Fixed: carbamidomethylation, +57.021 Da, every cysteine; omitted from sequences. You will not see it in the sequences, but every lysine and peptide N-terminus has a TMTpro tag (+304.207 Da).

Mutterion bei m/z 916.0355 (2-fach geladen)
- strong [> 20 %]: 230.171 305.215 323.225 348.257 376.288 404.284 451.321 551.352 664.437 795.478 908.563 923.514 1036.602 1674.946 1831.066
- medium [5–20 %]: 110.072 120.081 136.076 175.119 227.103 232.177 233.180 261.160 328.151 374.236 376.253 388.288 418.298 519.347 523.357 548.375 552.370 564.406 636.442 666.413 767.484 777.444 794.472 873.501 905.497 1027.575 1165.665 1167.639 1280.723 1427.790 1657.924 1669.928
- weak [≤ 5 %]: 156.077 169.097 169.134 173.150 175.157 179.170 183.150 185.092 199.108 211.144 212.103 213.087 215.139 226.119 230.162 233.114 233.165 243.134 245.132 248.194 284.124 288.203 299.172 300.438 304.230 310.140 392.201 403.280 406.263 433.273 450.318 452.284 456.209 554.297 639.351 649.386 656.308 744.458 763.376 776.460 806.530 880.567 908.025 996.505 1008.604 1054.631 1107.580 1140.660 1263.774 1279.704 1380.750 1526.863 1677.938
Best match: VFLMIEQNTK (99%)
Modified residues: only the fixed ones
Chemical formula: C71[13C]14H141N15[15N]4O22S
Precursor mass error: -0.3 ppm
Intensity explained: 57%
Bonds covered: 9 of 9
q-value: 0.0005
Source protein: Alpha-1-antitrypsin (SERPINA1, P01009)
Observed mass: 1830.056 Da
Termini: one end was not made by the enzyme
Annotated peaks:
mz,ion
120.081,Imm-F
215.139,IE-28 internal
233.165,FL-28 internal
243.134,IE internal
245.132,LM internal
261.160,FL internal
305.215,cleaved tag
376.288,a1
392.201,FLM internal
404.284,b1
451.321,y1
523.357,a2
551.352,b2
552.370,y2
636.442,a3
649.386,y3-17
664.437,b3
666.413,y3
767.484,a4
776.460,y4-18
777.444,y4-17
794.472,y4
795.478,b4
880.567,a5
905.497,y5-18
908.563,b5
923.514,y5
1036.602,y6
1165.665,b7
1167.639,y7
1279.704,b8
1280.723,y8
1380.750,b9
1427.790,y9
1831.066,p

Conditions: The sample was sourced from Homo sapiens. Enzymatic digestion was performed using trypsin. Data acquired on Q Exactive HF-X. Fragment peaks have been charge-reduced to 1+ wherever their charge could be determined.